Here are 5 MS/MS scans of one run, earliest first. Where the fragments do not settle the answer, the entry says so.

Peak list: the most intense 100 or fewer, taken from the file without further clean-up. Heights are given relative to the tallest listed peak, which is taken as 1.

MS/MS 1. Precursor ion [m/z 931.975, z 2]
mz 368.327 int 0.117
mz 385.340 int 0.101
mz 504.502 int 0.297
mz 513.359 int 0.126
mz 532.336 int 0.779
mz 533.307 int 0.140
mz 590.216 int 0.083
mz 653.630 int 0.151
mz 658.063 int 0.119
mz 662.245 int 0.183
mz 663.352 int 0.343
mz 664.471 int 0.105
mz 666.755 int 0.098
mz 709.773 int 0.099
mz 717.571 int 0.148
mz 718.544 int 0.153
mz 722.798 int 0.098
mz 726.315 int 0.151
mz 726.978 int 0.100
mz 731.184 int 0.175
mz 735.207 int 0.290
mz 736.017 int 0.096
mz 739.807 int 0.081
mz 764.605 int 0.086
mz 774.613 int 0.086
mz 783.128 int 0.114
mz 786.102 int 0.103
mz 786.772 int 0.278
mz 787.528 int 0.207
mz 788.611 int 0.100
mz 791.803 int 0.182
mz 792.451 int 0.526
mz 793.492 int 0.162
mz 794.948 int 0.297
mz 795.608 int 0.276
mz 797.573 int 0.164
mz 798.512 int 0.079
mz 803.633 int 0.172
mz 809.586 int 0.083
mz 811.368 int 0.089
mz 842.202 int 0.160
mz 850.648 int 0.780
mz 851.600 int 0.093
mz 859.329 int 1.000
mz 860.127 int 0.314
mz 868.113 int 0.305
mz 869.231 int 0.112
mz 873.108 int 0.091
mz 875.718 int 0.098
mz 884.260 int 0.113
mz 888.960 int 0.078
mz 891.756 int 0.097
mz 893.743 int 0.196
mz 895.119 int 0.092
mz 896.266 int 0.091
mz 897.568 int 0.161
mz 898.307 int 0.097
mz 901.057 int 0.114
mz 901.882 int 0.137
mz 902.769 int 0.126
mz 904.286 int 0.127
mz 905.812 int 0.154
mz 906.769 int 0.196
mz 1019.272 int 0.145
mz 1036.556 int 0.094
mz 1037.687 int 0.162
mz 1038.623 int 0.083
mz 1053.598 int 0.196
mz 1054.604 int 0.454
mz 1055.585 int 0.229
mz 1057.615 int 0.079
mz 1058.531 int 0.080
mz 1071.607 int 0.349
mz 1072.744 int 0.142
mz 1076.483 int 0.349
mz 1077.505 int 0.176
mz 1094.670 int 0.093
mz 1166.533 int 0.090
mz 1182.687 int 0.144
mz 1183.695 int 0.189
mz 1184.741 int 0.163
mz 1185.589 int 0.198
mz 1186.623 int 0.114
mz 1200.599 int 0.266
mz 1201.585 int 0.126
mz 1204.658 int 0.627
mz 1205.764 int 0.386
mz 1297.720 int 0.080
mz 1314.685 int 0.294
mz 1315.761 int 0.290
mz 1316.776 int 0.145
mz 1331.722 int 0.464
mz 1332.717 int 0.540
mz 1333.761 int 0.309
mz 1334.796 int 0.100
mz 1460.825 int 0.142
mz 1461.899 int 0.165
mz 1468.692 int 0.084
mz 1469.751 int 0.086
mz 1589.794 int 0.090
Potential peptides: {"(-17.03)-QAVLHMEQRKQQQQQ": "fairly high"}
Peak identities: 1204.658 b10, 1332.717 b11, 1331.722 y10, 1054.604 y8-NH3, 1071.607 y8, 663.352 b6, 794.948 b13²⁺, 1314.685 b11-H2O, 1200.599 y9, 726.315 y11-NH3²⁺, 1460.825 b12, 1201.585 y9+i, 1186.623 b10-H2O, 1468.692 y11, 1058.531 b9-H2O

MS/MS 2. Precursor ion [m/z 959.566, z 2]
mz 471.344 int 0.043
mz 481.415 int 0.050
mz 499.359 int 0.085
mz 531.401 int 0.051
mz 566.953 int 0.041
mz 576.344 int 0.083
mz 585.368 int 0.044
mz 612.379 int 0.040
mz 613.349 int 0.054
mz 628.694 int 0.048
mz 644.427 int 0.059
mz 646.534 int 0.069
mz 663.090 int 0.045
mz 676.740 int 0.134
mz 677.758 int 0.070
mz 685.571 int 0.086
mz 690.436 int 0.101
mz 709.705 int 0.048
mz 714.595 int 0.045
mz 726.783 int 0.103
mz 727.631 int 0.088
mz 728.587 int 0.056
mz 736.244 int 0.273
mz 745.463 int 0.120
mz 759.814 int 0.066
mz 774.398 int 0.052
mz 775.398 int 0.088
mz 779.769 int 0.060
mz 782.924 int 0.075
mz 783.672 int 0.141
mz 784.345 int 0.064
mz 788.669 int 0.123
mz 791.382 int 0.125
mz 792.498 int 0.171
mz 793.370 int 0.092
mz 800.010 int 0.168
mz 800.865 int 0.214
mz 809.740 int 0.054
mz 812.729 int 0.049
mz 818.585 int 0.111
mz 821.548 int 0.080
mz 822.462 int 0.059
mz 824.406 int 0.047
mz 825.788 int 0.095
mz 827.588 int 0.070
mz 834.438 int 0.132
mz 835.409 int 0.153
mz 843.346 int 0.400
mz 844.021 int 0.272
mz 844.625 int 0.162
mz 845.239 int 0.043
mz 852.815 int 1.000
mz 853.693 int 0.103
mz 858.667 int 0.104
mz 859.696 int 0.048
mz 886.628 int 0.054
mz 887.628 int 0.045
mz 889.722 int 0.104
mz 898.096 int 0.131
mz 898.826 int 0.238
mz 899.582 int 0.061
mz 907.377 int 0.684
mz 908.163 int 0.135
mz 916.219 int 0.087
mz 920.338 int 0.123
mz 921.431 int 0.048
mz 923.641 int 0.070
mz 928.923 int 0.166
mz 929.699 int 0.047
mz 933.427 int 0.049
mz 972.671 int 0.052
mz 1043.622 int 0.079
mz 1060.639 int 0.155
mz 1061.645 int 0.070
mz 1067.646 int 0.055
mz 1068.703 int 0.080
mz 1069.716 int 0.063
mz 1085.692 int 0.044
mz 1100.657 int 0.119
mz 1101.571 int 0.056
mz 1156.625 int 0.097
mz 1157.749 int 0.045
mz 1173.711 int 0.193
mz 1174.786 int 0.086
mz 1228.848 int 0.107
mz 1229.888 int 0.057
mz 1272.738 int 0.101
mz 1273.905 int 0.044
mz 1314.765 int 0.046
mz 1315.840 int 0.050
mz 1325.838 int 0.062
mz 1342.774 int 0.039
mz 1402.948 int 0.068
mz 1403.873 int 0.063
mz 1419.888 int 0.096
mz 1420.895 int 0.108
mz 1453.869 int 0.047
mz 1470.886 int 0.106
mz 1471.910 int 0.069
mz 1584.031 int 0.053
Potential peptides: {"VDKGVFVLNKKNKLTQS": "fairly high"}
Peak identities: 844.021 y15-NH3²⁺, 1173.711 y10, 792.498 b14²⁺, 1060.639 y9, 745.463 b7, 1100.657 b10, 1420.895 y12+i, 1470.886 b13, 1272.738 y11, 1156.625 y10-NH3, 1419.888 y12, 576.344 y5, 1043.622 y9-NH3, 1061.645 y9+i, 1471.910 b13+i, 1584.031 b14, 1453.869 b13-NH3, 1342.774 b12

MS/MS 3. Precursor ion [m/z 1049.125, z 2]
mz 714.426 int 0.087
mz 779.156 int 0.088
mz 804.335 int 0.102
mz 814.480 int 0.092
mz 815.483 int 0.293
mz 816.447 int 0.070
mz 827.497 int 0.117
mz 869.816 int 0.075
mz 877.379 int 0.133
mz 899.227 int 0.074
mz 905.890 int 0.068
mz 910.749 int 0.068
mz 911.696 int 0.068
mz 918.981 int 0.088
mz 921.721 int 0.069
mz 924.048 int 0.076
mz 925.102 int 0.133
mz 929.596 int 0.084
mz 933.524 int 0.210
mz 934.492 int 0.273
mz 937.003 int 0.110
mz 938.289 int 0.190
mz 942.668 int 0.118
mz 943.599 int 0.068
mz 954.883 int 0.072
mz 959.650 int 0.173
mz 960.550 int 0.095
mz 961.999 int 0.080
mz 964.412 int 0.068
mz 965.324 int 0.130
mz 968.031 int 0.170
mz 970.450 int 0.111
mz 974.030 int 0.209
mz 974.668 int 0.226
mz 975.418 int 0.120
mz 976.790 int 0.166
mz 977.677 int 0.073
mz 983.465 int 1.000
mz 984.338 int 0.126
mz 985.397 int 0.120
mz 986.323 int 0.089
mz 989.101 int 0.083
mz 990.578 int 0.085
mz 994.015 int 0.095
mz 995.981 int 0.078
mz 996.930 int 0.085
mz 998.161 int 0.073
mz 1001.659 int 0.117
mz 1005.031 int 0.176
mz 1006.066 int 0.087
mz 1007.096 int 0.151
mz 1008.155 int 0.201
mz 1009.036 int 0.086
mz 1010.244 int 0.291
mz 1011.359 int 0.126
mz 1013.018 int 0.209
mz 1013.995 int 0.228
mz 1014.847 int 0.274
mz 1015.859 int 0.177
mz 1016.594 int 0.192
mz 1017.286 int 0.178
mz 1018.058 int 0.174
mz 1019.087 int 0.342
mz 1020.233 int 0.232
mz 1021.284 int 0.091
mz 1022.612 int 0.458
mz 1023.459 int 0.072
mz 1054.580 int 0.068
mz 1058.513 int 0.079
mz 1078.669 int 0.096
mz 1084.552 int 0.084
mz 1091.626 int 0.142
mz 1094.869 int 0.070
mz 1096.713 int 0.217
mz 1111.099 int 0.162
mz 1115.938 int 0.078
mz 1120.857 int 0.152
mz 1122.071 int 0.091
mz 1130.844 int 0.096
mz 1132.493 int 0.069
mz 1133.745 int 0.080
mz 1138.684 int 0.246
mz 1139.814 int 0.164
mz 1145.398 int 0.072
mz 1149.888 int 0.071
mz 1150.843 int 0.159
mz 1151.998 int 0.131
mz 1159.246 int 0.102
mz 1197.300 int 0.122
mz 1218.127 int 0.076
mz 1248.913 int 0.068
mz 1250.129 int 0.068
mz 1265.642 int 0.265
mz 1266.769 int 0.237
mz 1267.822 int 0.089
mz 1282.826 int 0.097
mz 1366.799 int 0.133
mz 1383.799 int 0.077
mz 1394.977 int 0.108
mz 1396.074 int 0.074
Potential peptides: {"KSKEQLTPLIKKAGTELVN": "fairly high"}
Peak identities: 815.483 b7, 1138.684 b10, 1266.769 b11, 933.524 b17²⁺, 1366.799 y13-NH3, 714.426 b6, 1383.799 y13

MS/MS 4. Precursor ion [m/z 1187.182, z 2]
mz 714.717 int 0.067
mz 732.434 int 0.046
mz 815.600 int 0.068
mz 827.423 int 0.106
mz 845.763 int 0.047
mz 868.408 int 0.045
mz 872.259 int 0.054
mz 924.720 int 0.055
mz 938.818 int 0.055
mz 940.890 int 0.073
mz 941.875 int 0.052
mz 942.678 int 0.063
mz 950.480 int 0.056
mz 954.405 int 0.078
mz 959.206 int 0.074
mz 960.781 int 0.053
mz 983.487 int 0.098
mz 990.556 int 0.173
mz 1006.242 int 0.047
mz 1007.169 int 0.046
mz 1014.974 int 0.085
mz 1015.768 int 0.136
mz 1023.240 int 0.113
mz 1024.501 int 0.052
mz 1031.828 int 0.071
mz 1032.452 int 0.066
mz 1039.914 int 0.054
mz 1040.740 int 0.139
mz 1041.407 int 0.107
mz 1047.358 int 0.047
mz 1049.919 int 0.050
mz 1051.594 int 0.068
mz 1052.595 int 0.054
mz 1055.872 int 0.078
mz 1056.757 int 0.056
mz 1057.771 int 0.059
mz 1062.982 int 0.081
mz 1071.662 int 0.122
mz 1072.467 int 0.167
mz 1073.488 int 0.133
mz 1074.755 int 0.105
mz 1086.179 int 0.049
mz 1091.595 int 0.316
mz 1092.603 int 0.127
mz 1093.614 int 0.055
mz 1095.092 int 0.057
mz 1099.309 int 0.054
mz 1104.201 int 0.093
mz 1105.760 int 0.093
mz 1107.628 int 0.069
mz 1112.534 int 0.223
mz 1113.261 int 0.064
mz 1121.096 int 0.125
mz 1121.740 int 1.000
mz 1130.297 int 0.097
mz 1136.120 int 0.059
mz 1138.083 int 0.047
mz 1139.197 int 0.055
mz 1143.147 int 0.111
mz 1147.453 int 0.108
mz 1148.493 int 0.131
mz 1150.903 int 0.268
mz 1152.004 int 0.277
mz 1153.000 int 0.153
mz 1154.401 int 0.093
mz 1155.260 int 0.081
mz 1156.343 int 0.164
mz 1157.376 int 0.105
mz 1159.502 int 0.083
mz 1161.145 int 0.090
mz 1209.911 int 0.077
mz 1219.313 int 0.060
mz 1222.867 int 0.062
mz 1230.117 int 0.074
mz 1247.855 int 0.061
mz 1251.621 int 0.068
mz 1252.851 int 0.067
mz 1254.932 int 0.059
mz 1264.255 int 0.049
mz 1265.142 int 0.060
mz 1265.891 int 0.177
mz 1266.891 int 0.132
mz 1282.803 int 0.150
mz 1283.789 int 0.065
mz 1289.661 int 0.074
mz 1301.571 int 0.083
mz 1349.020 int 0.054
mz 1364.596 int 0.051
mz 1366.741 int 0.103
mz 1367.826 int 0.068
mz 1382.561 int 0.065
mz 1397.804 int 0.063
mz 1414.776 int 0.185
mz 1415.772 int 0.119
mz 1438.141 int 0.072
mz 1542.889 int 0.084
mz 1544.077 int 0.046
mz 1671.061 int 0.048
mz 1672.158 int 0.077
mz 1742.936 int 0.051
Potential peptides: {"FEKSKEQLTPLIKKAGTELVN": "low"}
Peak identities: 1091.595 b9, 1414.776 b12, 990.556 b8, 1282.803 y12, 1092.603 b9+i, 1071.662 b19²⁺, 1415.772 b12+i, 1366.741 y13-NH3, 1542.889 b13, 1283.789 y12+i, 1397.804 b12-NH3, 1093.614 b9+2i, 1671.061 b14

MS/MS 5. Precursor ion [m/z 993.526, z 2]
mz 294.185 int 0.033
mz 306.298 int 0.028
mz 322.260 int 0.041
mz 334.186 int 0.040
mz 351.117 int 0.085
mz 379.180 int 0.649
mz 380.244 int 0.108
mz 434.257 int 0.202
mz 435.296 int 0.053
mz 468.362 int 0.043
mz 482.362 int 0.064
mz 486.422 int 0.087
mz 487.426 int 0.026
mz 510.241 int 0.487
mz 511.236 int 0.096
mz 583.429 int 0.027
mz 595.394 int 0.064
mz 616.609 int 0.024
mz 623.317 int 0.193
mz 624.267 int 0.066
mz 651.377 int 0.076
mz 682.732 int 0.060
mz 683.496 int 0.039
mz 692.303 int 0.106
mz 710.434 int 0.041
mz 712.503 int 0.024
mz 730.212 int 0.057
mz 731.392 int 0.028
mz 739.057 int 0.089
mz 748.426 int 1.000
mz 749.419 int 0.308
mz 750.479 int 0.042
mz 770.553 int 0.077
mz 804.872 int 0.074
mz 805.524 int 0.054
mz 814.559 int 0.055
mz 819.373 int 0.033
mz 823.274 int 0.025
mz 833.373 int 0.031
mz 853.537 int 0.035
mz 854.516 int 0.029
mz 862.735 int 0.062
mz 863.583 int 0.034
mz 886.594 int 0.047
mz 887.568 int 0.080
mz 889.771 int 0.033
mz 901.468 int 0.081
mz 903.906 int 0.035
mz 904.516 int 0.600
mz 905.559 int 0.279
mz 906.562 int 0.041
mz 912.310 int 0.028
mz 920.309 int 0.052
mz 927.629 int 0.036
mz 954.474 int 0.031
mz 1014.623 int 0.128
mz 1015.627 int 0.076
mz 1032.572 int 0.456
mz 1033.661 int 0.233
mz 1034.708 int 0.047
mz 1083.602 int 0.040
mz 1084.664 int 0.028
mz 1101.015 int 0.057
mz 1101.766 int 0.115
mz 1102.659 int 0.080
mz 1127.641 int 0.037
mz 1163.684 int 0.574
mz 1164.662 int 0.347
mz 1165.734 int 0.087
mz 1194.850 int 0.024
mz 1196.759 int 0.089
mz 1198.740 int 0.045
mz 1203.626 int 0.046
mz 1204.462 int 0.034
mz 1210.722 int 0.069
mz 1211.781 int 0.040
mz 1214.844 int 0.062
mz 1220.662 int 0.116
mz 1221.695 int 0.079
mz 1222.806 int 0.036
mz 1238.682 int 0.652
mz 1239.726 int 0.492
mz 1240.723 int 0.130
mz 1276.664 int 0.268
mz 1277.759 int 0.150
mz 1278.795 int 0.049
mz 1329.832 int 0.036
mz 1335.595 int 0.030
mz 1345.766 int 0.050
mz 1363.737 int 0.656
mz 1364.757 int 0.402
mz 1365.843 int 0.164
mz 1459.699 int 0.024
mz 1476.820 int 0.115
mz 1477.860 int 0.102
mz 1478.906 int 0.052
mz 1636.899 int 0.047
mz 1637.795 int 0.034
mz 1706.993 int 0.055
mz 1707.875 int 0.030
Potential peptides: {"(-17.03)-QPLGMISLMKRPPGFSPF": "fairly high"}
Peak identities: 1363.737 y12, 1238.682 b11, 510.241 b5, 1032.572 y9, 1364.757 y12+i, 1276.664 y11, 623.317 b6, 1220.662 b11-H2O, 1476.820 y13, 511.236 b5+i, 1221.695 b11-NH3, 1345.766 y12-H2O, 1636.899 b15, 294.185 a3, 954.474 b9

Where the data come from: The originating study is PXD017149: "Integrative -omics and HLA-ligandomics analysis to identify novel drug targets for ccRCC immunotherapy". Source species: Homo sapiens. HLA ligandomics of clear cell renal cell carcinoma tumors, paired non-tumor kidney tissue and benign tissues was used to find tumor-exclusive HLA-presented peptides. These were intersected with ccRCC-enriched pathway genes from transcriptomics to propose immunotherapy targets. The sample: material: tumor tissue; clinical group: clear cell renal cell carcinoma; extract: HLA class II peptides (Tü39 and L243 immunoprecipitation). No protease step here; the peptides were measured undigested. The fragmentation method was CID, and the measurements were made on LTQ Orbitrap.